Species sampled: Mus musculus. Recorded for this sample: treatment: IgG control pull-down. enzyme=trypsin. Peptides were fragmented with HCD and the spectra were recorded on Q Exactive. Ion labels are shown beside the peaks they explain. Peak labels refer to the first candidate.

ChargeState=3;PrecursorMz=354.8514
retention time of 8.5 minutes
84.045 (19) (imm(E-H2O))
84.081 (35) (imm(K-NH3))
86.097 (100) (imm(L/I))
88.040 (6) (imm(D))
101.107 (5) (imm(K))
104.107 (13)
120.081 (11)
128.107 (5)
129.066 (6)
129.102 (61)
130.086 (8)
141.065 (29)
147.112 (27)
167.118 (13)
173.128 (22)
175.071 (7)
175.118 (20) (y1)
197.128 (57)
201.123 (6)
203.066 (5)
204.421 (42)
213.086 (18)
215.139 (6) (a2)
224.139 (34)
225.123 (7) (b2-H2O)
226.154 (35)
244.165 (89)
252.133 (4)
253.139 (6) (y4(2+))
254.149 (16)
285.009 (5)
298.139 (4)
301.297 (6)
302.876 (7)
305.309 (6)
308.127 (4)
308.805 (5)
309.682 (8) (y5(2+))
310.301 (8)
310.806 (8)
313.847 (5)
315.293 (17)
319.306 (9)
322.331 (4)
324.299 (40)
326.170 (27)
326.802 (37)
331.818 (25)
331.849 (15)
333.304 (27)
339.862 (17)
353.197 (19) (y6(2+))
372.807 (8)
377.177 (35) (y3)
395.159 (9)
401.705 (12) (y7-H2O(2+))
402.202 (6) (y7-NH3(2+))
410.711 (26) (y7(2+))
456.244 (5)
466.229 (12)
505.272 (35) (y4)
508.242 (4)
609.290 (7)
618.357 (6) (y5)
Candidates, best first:
1. ELDSLKSDR | 0.99
Formula: C43H75N13O18
Monoisotopic mass: 1061.5353 Da
Precursor mass error: -2.8 ppm
Intensity explained: 30%
Bonds covered: 6 of 8
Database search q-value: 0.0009
Source protein: D-beta-hydroxybutyrate dehydrogenase, mitochondrial (Bdh1, Q80XN0)
Neutral mass: 1061.532 Da